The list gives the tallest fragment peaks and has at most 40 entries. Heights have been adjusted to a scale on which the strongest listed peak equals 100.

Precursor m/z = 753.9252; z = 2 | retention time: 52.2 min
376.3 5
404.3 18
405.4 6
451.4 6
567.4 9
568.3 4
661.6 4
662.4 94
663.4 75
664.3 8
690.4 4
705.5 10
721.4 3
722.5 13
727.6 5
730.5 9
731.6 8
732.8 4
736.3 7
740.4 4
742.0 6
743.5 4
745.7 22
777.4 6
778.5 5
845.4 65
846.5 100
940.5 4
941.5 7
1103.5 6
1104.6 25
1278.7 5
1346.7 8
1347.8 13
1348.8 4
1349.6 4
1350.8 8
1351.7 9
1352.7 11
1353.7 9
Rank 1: [+304.2071]-VYYDPNK[+304.2071] (confidence 0.99)
Mods: a TMTpro tag on the N-terminus and a TMTpro tag on K7 | Elemental formula: C58[13C]14H109N11[15N]4O19 | Calculated mass: 1505.8375 Da | Cleavages seen: 5 of 6 | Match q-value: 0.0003 | Source protein: WD repeat-containing protein 70 (WDR70, Q9NW82) | Precursor neutral mass: 1505.836 Da
Ions assigned:
376.3 5 a1
404.3 18 b1
405.4 6 b1 isotope
451.4 6 y1
567.4 9 b2
568.3 4 b2 isotope
661.6 4 unassigned
662.4 94 y3
663.4 75 unassigned
664.3 8 unassigned
690.4 4 unassigned
705.5 10 unassigned
721.4 3 unassigned
722.5 13 unassigned
727.6 5 unassigned
730.5 9 b3
731.6 8 unassigned
732.8 4 unassigned
736.3 7 unassigned
740.4 4 unassigned
742.0 6 unassigned
743.5 4 unassigned
745.7 22 prec-NH3++
777.4 6 y4
778.5 5 unassigned
845.4 65 b4
846.5 100 unassigned
940.5 4 y5
941.5 7 unassigned
1103.5 6 y6
1104.6 25 unassigned
1278.7 5 unassigned
1346.7 8 unassigned
1347.8 13 unassigned
1348.8 4 unassigned
1349.6 4 unassigned
1350.8 8 unassigned
1351.7 9 unassigned
1352.7 11 unassigned
1353.7 9 unassigned

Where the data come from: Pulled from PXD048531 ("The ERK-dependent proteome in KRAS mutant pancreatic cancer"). Organism(s): Homo sapiens. The sample: material: cultured cells; health: pancreatic ductal adenocarcinoma (KRAS mutant); extract: total peptides (global proteome); multiplexed conditions: SCH772984 1 uM vs vehicle (DMSO), 1 h and 24 h; fraction: 8. The peptides come from proteins digested with trypsin. The instrument in this experiment was Orbitrap Fusion Lumos; ions were fragmented by CID. Fragments were measured at unit resolution, so match them within 0.5 m/z.